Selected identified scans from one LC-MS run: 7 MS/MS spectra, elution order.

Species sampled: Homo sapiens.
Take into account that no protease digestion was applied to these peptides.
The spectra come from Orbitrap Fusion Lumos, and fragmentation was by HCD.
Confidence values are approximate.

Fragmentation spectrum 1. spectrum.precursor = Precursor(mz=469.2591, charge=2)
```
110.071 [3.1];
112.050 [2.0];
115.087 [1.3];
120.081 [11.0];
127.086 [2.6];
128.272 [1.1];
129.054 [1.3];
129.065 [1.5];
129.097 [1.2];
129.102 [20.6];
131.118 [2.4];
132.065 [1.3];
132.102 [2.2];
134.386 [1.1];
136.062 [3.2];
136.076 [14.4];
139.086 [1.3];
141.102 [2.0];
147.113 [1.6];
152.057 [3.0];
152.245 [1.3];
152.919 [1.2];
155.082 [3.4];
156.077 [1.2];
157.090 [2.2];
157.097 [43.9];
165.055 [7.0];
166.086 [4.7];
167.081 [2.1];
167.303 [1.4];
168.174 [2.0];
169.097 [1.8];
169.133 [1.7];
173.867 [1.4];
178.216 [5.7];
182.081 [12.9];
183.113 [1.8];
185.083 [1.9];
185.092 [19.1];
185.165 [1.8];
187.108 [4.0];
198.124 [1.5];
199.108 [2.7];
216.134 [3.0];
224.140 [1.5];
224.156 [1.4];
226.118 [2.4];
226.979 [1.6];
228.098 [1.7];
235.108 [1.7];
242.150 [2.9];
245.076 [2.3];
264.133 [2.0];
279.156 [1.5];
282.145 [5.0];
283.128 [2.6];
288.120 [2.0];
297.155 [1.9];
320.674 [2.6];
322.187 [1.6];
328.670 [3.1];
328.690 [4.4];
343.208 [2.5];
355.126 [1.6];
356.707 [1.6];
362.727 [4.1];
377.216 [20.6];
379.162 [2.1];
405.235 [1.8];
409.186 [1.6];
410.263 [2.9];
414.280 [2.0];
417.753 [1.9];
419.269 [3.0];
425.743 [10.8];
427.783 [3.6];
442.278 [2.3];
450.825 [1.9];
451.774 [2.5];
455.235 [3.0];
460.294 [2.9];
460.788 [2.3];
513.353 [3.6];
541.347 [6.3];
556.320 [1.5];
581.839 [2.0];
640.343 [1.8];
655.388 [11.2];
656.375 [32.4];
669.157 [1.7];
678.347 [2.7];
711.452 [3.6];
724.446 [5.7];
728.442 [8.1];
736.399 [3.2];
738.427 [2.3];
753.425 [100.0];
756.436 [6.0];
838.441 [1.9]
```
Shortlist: {"VSRVVNTY": 0.90}
Precursor mass error: +0.8 ppm
Protein's organism: Homo sapiens
Observed mass: 936.504 Da
Fragment annotation:
ion	m/z
immonium Y	136.076
b2-H2O	169.097
y1	182.081
b2	187.108
y2	283.128
b3	343.208
y3-H2O	379.162
a4	414.280
b4	442.278
a5	513.353
b5	541.347
b6	655.388
a7	728.442
b7-H2O	738.427
b7	756.436
y7	838.441

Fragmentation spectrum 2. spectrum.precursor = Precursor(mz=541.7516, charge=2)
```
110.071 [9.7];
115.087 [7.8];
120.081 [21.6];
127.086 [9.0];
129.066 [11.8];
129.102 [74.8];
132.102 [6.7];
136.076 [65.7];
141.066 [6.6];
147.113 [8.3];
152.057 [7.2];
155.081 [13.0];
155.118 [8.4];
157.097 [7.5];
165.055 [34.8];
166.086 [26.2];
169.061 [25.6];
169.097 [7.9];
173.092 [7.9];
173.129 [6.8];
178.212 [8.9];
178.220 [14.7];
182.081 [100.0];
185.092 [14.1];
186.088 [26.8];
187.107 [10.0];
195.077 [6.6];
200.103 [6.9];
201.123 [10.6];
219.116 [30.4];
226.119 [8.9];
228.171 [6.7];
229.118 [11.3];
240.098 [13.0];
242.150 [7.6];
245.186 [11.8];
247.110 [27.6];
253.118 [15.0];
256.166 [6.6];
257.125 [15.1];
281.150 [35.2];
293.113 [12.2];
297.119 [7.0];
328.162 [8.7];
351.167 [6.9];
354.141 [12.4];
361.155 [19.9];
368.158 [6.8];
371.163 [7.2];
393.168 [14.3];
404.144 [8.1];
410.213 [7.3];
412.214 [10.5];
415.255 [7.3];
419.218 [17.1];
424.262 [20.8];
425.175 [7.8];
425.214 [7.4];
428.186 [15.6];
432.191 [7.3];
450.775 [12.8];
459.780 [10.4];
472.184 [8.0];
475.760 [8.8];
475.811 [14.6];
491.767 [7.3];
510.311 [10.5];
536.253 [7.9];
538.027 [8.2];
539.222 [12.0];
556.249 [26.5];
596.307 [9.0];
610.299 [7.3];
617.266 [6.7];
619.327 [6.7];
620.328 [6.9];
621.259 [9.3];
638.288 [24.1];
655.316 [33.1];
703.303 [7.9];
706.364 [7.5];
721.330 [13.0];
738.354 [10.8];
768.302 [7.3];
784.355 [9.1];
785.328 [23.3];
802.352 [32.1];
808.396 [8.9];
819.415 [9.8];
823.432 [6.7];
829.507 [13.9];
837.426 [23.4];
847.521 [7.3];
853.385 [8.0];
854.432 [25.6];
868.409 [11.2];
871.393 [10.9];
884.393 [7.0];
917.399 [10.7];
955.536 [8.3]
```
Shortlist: {"GQQQNVM(ox)VY": 0.99}
Precursor mass error: +2.2 ppm
Protein's organism: Homo sapiens
Observed mass: 1081.489 Da
Fragment annotation:
ion	m/z
immonium Y	136.076
b2-NH3	169.061
y1	182.081
b2	186.088
y2	281.150
b3-NH3	297.119
internal NVM(ox)	361.155
b4-NH3	425.175
y3	428.186
b5-NH3	539.222
b5	556.249
b6-NH3	638.288
b6	655.316
b7-CH4SO	738.354
b7-NH3	785.328
b7	802.352
b8-CH4SO	837.426
b8-NH3	884.393

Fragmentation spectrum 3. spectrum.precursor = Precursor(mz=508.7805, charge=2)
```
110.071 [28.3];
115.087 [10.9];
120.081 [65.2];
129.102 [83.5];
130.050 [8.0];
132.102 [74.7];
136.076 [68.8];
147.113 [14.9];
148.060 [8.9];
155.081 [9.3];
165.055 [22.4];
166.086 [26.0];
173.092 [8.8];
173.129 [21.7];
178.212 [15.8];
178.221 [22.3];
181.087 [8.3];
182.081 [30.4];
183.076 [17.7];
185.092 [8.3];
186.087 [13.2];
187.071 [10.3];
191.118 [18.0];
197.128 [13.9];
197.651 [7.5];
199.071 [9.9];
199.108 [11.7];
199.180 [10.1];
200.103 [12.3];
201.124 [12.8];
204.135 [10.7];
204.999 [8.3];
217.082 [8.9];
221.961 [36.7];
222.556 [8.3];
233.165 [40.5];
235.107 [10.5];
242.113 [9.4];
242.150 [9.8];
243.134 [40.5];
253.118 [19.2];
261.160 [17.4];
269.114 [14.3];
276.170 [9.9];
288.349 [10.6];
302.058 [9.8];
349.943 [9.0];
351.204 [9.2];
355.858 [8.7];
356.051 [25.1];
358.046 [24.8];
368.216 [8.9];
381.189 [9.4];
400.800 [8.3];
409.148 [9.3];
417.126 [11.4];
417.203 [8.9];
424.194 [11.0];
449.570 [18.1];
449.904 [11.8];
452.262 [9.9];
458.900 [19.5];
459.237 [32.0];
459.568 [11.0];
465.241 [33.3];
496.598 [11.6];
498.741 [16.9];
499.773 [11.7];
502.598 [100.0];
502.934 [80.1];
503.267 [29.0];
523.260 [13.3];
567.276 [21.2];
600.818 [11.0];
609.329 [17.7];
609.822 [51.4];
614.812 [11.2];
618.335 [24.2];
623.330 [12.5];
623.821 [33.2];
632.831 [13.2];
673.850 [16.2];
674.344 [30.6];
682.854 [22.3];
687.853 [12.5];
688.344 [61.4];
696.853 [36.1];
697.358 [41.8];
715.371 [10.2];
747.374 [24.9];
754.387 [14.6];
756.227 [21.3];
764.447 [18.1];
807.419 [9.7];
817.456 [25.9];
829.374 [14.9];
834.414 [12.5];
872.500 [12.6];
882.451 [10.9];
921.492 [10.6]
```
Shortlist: {"AQSHVKISF": 0.90}
Precursor mass error: +1.3 ppm
Protein's organism: Homo sapiens
Observed mass: 1015.546 Da
Fragment annotation:
ion	m/z
immonium H	110.071
immonium F	120.081
y1	166.086
b2-NH3	183.076
b2	200.103
y2-H2O	235.107
y2	253.118
b4	424.194
parent-H2O++	499.773
b5	523.260
b7	764.447
y7	817.456

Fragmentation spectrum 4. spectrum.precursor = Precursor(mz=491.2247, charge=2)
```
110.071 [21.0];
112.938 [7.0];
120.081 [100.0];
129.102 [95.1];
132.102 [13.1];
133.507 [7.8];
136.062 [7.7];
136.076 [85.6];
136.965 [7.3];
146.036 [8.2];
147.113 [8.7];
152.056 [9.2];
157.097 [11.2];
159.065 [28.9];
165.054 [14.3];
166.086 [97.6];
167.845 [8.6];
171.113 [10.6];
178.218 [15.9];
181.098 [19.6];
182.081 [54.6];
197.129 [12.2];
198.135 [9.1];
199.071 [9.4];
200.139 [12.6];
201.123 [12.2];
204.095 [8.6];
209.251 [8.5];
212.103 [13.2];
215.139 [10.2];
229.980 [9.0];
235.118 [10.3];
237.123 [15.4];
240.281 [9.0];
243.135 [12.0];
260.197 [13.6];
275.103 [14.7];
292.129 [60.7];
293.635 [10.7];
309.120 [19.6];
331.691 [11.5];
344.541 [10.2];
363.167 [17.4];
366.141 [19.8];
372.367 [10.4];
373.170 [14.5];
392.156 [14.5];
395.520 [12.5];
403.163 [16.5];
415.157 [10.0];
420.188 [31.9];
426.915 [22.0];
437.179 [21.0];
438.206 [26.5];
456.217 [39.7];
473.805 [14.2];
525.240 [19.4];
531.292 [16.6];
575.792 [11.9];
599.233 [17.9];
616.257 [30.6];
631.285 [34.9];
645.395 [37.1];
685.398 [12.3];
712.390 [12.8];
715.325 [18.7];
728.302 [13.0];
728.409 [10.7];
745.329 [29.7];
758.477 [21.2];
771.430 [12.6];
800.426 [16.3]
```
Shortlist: {"YQAGPNNAF": 0.99}
Precursor mass error: -0.4 ppm
Protein's organism: Homo sapiens
Observed mass: 980.435 Da
Fragment annotation:
ion	m/z
immonium F	120.081
immonium Y	136.076
y1	166.086
y2	237.123
b2-NH3	275.103
b2	292.129
b3	363.167
b4-NH3	403.163
b4	420.188
b6	631.285
b7-NH3	728.302
b7	745.329

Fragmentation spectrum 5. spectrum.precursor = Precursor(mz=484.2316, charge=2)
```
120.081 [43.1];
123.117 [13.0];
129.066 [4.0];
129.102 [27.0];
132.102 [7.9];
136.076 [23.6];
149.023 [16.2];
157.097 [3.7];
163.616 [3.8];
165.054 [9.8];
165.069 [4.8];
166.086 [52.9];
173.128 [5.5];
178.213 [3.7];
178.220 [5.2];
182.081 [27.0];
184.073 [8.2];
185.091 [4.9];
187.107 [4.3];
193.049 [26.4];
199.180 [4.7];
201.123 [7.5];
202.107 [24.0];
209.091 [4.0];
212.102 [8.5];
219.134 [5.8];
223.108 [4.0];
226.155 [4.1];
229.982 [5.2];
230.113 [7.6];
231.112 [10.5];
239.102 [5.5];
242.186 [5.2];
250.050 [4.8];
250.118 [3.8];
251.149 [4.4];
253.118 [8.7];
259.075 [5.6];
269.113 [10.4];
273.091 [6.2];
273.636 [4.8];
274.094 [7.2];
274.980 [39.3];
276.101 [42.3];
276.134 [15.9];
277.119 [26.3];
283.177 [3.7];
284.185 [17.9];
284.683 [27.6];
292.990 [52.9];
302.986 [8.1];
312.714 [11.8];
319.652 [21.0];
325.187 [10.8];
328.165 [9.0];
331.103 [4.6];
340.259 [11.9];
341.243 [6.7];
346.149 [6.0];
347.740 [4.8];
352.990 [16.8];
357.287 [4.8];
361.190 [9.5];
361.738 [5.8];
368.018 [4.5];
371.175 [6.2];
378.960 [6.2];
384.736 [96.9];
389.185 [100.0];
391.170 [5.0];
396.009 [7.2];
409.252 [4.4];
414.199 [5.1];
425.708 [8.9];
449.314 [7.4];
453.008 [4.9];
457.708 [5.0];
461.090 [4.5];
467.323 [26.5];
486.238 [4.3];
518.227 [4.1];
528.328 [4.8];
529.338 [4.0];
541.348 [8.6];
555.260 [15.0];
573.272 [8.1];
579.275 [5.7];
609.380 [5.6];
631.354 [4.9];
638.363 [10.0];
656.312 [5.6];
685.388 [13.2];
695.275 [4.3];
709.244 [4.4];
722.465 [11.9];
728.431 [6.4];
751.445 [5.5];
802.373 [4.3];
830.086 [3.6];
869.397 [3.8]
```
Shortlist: {"M(ox)QIPSTQF": 0.98}
Precursor mass error: +0.6 ppm
Protein's organism: Homo sapiens
Observed mass: 966.449 Da
Fragment annotation:
ion	m/z
immonium F	120.081
y1	166.086
b2-CH4SO	212.102
b2-NH3	259.075
b2	276.101
y2-H2O	276.134
y2-NH3	277.119
b3-CH4SO	325.187
a3	361.190
b3-H2O	371.175
b3	389.185
internal PSTQ	414.199
b4	486.238
b5-H2O	555.260
b5	573.272
y5	579.275
b6-H2O	656.312
b7	802.373

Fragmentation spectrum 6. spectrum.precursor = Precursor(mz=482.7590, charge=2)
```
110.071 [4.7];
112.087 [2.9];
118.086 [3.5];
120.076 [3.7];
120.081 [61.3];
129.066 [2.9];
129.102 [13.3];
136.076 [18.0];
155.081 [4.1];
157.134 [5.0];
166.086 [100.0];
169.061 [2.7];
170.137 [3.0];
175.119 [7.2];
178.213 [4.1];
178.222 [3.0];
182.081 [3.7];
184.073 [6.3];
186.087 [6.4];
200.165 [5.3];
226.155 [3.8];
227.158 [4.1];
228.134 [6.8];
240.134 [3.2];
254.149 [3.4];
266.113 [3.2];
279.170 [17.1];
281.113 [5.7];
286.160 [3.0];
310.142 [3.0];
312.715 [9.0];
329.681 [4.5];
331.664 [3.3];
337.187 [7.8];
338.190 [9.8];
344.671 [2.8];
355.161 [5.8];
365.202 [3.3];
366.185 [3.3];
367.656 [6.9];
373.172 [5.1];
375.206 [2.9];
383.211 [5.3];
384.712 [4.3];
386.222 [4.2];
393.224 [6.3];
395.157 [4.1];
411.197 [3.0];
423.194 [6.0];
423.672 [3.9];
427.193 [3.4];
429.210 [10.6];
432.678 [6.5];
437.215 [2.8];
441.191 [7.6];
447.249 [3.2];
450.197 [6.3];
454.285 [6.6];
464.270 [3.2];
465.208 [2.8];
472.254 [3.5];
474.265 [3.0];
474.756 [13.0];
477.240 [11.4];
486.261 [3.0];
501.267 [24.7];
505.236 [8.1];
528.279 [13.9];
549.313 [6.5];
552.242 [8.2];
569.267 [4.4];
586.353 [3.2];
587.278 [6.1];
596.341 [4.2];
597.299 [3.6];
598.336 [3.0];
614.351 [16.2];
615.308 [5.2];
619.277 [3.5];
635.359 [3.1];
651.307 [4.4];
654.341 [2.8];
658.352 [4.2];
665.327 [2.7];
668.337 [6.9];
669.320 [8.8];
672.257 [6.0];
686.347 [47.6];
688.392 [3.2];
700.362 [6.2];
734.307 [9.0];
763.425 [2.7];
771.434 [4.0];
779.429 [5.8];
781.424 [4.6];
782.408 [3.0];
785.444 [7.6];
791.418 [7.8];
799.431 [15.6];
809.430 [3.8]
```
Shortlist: {"GQKDVSALF": 0.99}
Precursor mass error: +0.9 ppm
Protein's organism: Homo sapiens
Observed mass: 963.503 Da
Fragment annotation:
ion	m/z
immonium F	120.081
y1	166.086
b2-NH3	169.061
b2	186.087
y2	279.170
internal DVSA	373.172
b4-H2O	411.197
b4	429.210
b5	528.279
b6-H2O	597.299
b6	615.308
a7	658.352
b7-H2O	668.337
b7-NH3	669.320
b7	686.347
a8	771.434
y7	779.429
b8-H2O	781.424
b8-NH3	782.408
b8	799.431

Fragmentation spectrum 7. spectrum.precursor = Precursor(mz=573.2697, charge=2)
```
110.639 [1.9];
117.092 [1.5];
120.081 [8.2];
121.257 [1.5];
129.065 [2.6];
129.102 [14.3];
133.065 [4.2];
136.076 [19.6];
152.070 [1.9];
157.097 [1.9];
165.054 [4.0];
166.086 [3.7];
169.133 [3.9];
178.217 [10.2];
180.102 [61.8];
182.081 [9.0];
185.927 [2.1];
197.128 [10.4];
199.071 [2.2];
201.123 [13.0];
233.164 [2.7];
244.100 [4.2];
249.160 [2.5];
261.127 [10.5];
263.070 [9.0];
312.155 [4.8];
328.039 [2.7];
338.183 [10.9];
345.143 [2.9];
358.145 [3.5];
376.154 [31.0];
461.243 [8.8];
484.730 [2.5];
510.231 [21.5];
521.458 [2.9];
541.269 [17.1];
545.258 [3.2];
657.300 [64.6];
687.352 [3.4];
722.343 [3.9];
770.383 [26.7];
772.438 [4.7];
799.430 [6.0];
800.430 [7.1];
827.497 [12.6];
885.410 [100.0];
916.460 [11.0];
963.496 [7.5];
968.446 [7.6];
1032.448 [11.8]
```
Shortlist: {"LM(ox)DIFGDRY": 0.99}
Precursor mass error: +2.2 ppm
Protein's organism: Homo sapiens
Observed mass: 1144.525 Da
Fragment annotation:
ion	m/z
immonium F	120.081
immonium Y	136.076
y1	182.081
b2-CH4SO	197.128
b2	261.127
internal M(ox)D	263.070
b3-CH4SO	312.155
y2	338.183
b3-H2O	358.145
b3	376.154
y4	510.231
parent-CH4SO++	541.269
y5	657.300
y6	770.383
y7	885.410
y8-CH4SO	968.446
y8	1032.448